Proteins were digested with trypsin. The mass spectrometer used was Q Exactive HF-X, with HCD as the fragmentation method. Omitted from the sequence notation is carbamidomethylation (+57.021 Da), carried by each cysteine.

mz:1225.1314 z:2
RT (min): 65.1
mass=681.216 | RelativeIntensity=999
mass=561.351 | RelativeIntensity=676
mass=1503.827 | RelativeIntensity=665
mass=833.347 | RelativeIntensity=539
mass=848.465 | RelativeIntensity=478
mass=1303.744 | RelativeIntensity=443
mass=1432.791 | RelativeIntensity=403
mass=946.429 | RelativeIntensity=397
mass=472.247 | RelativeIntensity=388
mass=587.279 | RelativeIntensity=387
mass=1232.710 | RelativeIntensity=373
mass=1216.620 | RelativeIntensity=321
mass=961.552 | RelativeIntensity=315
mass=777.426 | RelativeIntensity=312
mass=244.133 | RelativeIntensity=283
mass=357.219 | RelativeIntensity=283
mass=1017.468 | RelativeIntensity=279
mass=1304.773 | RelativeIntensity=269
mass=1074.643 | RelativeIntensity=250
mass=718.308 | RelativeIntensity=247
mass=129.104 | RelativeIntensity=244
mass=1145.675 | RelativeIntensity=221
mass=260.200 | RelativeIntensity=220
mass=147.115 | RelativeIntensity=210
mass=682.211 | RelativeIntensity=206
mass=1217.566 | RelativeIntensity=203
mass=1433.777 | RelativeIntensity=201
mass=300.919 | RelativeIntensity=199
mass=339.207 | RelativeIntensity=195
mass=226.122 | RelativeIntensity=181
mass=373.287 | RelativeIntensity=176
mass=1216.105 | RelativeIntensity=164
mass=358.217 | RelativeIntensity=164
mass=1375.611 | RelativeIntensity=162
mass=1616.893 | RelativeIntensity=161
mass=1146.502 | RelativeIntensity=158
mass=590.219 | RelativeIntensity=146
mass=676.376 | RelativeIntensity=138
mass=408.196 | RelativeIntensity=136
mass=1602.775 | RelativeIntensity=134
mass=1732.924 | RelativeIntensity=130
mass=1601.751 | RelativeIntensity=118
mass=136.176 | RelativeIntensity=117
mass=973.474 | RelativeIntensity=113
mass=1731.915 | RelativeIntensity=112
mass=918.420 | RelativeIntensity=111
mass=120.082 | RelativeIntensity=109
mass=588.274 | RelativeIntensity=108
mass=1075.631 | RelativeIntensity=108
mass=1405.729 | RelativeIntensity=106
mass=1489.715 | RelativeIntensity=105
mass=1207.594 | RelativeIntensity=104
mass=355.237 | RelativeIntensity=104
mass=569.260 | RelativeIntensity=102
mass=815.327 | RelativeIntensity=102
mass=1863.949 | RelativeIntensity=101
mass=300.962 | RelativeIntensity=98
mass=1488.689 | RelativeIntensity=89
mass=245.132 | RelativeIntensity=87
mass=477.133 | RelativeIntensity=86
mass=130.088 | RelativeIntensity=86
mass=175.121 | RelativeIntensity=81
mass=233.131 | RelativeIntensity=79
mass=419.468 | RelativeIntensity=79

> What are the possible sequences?
DKIDDMDIAEASALLATDGMLIK
Confidence: very high

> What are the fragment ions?
129.104 y1-H2O, 130.088 y1-NH3, 147.115 y1, 226.122 b2-H2O, 244.133 b2, 260.200 y2, 339.207 b3-H2O, 357.219 b3, 373.287 y3, 472.247 b4, 477.133 DDMD internal, 561.351 y5, 569.260 b5-H2O, 587.279 b5, 676.376 y6, 718.308 b6, 777.426 y7, 815.327 b7-H2O, 833.347 b7, 848.465 y8, 946.429 b8, 961.552 y9, 973.474 b19^2, 1017.468 b9, 1074.643 y10, 1145.675 y11, 1146.502 b10, 1216.105 precursor-H2O^2, 1216.620 precursor-NH3^2, 1217.566 b11, 1232.710 y12, 1303.744 y13, 1375.611 b13, 1432.791 y14, 1488.689 b14, 1503.827 y15, 1616.893 y16, 1731.915 y17, 1732.924 y17 iso1

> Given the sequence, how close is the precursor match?
We calculate m/z 1225.1137, so the error is +14.5 ppm.

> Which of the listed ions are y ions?
y1, y2, y3, y5, y6, y7, y8, y9, y10, y11, y12, y13, y14, y15, y16 and y17.

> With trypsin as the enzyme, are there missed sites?
Yes, 1; the enzyme did not cut after K2.

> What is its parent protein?
Arsenate reductase family protein (RAK27_00465, A0AAW9JY41, Carnobacterium maltaromaticum), residues 71 to 93.